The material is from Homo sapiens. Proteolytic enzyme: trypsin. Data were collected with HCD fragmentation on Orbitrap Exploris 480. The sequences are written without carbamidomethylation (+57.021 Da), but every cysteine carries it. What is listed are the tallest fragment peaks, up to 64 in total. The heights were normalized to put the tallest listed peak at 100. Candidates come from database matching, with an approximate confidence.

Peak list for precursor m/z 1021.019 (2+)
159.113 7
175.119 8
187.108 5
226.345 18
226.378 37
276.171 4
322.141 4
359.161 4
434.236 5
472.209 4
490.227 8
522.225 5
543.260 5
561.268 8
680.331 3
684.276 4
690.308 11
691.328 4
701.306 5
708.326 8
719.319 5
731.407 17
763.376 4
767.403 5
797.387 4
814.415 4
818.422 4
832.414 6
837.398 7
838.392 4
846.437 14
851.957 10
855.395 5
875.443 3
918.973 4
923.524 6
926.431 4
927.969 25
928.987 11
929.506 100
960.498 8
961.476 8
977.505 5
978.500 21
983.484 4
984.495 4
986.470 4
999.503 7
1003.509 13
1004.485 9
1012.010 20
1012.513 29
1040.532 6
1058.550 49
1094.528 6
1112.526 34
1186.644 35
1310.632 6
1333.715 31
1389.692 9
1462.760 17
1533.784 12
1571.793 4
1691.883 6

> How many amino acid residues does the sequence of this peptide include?
Number of residues: 19.

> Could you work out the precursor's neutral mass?
It comes to 2040.023 Da, via (m/z − 1.00728) × 2.

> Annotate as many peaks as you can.
175.119 [y1 +R], 434.236 [y4 +TAS], 731.407 [y7 +PSL], 929.506 [y9 +PT], 1058.550 [y10 +E], 1186.644 [y11 +K], 1333.715 [y12 +F], 1462.760 [y13 +E], 1533.784 [y14 +A], 767.403 [y14²⁺], 1691.883 [y16 +GT], 846.437 [y16²⁺], 927.969 [y17²⁺ +Y], 977.505 [y18²⁺ +V], 187.108 [b2 +SV], 708.326 [b7], 855.395 [b8 +F], 983.484 [b9 +K], 1112.526 [b10 +E], 1310.632 [b12 +PT], 1040.532 [y10-H2O], 918.973 [y17-H2O²⁺], 490.227 [b5-H2O], 561.268 [b6-H2O], 690.308 [b7-H2O], 1094.528 [b10-H2O], 159.113 [a2], 680.331 [a7], 1012.010 [p-H2O²⁺], 1012.513 [p-NH3²⁺], 276.171 [internal-FK], 322.141 [internal-YGT], 984.495 [b9 iso1]

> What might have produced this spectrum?
SVYGTAEFKEPTPSLTASR, probability 99%